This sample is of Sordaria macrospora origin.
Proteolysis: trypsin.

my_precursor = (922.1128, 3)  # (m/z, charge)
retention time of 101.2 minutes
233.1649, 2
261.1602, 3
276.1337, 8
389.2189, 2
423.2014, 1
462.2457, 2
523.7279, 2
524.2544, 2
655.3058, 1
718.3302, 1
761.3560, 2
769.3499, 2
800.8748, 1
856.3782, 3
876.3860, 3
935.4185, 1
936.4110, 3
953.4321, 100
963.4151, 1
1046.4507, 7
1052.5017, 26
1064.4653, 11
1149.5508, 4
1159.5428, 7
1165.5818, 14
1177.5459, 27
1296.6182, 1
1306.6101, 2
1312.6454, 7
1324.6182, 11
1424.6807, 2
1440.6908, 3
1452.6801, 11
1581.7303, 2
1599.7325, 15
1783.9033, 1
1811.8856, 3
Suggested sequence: SAFRPSDDSTLFQFLVPSNMMFAR
Match probability: 99%
Modified residues: none; Error: +0.6 ppm; Matched intensity: 98%; Protein: Glycoside hydrolase family 125 protein (SMACR_07631, A0A8S8ZT88); Location: 308-331; Order not shown by the fragments: S1-R4, P5-D7, M20-R24
What each peak is: 953.4321 y8; 1177.5459 b11; 1052.5017 y9; 1599.7325 b14; 1165.5818 y10; 1452.6801 b13; 1064.4653 b10; 1324.6182 b12; 276.1337 int. FQ; 1312.6454 y11; 1159.5428 b11-18; 1046.4507 b10-18; 1149.5508 a11; 876.3860 b8; 936.4110 y8-17; 261.1602 int. LF; 856.3782 y7; 1811.8856 b16; 462.2457 b4; 769.3499 y6; 1306.6101 b12-18; 523.7279 b10-18^2; 389.2189 int. LFQ; 1424.6807 a13; 233.1649 int. LF-28; 761.3560 b7; 1581.7303 b14-18; 655.3058 y5; 1783.9033 y15-18; 423.2014 int. FQF; 935.4185 y8-18; 718.3302 b13-17^2; 1296.6182 a12; 963.4151 b9